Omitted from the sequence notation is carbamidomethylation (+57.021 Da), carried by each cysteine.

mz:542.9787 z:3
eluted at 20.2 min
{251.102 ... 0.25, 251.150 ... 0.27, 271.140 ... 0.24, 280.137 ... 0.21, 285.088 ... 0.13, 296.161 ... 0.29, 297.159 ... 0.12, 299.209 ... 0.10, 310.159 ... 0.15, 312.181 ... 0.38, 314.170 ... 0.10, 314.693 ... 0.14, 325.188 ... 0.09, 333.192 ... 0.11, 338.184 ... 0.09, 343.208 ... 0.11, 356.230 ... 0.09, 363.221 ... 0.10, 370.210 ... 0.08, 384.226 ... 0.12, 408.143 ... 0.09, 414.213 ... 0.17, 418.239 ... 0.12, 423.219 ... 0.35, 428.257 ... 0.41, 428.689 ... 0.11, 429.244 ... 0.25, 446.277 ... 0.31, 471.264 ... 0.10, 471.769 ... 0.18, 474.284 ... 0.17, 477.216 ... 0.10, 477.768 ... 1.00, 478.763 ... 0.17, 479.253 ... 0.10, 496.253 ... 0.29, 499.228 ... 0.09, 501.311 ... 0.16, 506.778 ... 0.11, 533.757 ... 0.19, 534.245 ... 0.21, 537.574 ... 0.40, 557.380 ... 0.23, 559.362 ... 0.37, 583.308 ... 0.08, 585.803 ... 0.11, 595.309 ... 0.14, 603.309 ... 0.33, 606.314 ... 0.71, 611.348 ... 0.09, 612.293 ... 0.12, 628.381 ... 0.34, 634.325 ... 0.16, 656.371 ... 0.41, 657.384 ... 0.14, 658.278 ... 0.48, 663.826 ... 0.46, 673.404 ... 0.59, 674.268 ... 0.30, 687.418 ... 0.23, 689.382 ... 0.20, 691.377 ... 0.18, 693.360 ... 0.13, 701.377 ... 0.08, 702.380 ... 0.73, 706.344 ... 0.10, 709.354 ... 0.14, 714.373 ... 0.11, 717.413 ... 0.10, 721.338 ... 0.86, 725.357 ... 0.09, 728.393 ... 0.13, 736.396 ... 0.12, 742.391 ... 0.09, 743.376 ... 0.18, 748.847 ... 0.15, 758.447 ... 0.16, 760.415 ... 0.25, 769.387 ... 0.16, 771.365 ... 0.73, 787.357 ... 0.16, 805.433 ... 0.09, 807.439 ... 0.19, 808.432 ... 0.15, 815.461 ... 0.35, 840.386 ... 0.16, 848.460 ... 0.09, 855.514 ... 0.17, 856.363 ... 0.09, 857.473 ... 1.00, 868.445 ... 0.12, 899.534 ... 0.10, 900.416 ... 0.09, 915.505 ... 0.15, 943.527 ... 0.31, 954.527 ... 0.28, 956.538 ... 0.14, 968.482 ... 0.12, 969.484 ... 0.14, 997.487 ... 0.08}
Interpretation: KAVFLNPPASQVEVK
Confidence in the match: near certain
Mods: none
Molecular formula: C75H123N19O21
Theoretical neutral mass: 1625.9141 Da
Cleavages seen: 8 of 14
Annotated peaks: y8 (857.473) | y9^2+ (477.768) | b6 (673.404) | b6-NH3 (656.371) | b5 (559.362) | b4 (446.277) | y9 (954.527) | y7 (760.415) | y8^2+ (429.244) | y6 (689.382) | b13^2+ (691.377) | b3 (299.209) | int. LNP (325.188)
Probably co-isolated: AAGAIVEEIGR [z=2] - b4 (271.140) | b5 (384.226) | y5 (603.309) | y6 (702.380) | y7 (815.461) | y9 (943.527)

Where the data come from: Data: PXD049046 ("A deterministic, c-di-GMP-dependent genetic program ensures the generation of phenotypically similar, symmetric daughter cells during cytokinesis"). The sample was obtained from Myxococcus xanthus. Sample conditions: material: cells; treatment: biotin 100 µM and cephalexin 35 µg/ml; time: 4 h; medium: 1% CTT liquid medium; extract: streptavidin enrichment of biotinylated proteins, on-bead tryptic digest. Peptides were produced with trypsin as the protease. These are HCD spectra acquired on Orbitrap Exploris 480.